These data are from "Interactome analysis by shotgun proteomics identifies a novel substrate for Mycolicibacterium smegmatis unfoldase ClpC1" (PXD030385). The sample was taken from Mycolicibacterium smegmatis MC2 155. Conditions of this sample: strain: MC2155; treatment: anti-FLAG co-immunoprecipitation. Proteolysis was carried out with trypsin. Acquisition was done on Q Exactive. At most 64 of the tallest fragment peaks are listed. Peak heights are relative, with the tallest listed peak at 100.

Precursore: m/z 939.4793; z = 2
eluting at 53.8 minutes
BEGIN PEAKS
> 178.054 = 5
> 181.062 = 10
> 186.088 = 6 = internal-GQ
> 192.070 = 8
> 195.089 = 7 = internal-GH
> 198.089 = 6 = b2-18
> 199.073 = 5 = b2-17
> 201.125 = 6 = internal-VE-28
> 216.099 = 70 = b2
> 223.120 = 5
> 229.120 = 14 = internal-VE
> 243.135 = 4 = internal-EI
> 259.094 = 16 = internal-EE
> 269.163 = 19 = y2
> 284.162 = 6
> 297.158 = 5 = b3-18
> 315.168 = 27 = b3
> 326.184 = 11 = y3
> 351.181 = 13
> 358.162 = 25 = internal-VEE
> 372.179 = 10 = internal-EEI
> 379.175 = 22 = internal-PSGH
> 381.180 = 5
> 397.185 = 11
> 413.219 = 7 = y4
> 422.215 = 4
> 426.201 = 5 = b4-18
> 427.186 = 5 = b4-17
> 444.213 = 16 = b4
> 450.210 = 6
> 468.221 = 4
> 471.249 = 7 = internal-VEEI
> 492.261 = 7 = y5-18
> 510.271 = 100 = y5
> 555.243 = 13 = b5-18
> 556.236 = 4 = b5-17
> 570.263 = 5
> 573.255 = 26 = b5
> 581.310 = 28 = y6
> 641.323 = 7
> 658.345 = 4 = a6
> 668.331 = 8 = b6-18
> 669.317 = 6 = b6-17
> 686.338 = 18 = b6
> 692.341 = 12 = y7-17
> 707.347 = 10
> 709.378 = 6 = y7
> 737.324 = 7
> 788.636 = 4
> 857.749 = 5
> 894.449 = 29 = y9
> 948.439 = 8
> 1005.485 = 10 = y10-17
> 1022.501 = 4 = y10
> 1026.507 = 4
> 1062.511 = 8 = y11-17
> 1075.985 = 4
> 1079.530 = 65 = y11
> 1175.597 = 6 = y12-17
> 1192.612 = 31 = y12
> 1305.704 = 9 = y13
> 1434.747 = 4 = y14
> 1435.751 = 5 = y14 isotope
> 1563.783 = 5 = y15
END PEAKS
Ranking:
1. SQVEEIIGQGQQAPSGHI - very strong, 99%
Elemental formula: C79H128N24O29 | Calculated mass: 1876.9279 Da | Explained intensity: 84% | Cleavages seen: 14 of 17 | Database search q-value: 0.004 | Order not fixed by the main ion series: S1-Q2, G10-Q11, H17-I18